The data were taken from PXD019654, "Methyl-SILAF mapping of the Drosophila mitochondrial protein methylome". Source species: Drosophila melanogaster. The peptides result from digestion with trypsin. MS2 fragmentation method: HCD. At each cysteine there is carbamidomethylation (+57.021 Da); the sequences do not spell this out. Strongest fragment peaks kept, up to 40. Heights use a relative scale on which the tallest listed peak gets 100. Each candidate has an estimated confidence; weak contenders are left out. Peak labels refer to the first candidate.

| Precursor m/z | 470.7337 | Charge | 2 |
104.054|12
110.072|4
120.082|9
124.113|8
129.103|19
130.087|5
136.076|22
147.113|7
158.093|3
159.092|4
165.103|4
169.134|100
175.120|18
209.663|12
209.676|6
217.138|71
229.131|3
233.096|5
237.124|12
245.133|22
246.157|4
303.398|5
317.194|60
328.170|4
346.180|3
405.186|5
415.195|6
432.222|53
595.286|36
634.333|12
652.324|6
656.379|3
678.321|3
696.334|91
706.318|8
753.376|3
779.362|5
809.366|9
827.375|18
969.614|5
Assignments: y1 +R at 175.120, y2 +A at 246.157, y3 +A at 317.194, y4 +N(+0.98) at 432.222, y5 +Y at 595.286, y6 +T at 696.334, y7 +M at 827.375, b2 +LM at 245.133, b3 +T at 346.180, y1-NH3 at 158.093, y2-NH3 at 229.131, y4-NH3 at 415.195, y6-H2O at 678.321, y7-H2O at 809.366, y7-H2O(2+) at 405.186, b3-H2O at 328.170, a2 at 217.138, int MT at 233.096, Imm-M at 104.054, Imm-Y at 136.076
Assignment: LMTYN(+0.98)AAR (almost certain)
Chemical formula: C40H65N11O13S; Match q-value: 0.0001; Neutral mass: 939.453 Da